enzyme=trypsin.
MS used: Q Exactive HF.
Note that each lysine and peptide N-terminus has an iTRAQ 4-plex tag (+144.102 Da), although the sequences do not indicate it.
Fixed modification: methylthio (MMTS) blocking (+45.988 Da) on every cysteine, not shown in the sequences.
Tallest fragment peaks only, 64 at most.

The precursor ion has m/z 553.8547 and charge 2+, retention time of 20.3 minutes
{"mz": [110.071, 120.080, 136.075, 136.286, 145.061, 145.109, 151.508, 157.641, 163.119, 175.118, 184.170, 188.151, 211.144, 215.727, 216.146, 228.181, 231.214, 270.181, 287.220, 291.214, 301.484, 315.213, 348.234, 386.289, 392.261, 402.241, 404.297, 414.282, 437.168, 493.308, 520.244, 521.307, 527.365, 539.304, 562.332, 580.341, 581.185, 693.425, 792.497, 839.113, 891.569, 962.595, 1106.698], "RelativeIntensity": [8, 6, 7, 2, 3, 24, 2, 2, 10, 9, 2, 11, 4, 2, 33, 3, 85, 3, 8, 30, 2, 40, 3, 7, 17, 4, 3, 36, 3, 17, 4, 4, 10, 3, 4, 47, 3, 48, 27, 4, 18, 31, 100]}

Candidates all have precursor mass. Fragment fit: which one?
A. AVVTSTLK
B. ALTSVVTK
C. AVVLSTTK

C
Matching b and y ions: 8 for A, 4 for B and 11 for C.

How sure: very high
Annotation:
| m/z | ion |
|---|---|
| 145.109 | intact tag |
| 188.151 | a1 |
| 216.146 | b1 |
| 287.220 | a2 |
| 291.214 | y1 |
| 315.213 | b2 |
| 386.289 | a3 |
| 392.261 | y2 |
| 414.282 | b3 |
| 493.308 | y3 |
| 527.365 | b4 |
| 562.332 | y4-H2O |
| 580.341 | y4 |
| 693.425 | y5 |
| 792.497 | y6 |
| 891.569 | y7 |
| 1106.698 | prec |